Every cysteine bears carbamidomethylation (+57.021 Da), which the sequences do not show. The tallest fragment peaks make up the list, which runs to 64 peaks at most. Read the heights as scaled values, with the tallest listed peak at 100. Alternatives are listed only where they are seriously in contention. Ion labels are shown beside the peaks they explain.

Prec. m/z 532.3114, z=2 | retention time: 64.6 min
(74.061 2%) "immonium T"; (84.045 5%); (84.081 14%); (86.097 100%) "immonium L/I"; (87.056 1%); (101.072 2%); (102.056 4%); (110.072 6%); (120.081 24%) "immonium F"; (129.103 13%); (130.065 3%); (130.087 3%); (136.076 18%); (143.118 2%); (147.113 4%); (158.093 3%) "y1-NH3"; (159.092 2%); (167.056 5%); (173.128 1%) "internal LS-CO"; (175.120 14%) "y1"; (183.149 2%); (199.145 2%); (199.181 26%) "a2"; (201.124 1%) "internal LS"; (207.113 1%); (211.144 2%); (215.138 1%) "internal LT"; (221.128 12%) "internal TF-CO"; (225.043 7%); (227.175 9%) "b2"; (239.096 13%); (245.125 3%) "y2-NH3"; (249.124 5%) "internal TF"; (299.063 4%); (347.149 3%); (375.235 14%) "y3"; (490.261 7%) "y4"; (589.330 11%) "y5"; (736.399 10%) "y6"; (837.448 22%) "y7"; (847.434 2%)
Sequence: LLTFVDLSR (confident)
Modified residues: none | Chemical formula: C49H82N12O14 | Calculated mass: 1062.6073 Da | Bond coverage: 6 of 8 | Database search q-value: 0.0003 | Neutral mass: 1062.608 Da | Stretches of unproven order: L7-S8

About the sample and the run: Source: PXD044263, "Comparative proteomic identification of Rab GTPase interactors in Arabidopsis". Sample origin: Arabidopsis thaliana. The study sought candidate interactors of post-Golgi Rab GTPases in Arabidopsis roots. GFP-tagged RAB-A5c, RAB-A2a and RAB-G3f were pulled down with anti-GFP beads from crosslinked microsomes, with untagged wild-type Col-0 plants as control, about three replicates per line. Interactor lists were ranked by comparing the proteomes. Sample conditions: strain: Col-0; material: roots; treatment: naphthyl acetic acid; dose: 5 µM; time: 3 days after treatment (17 days growth); medium: 0.3x Murashige and Skoog, 1% sucrose, liquid; extract: anti-GFP co-immunoprecipitation of crosslinked microsomes. Proteins were proteolysed with trypsin. For these measurements the instrument was Q Exactive.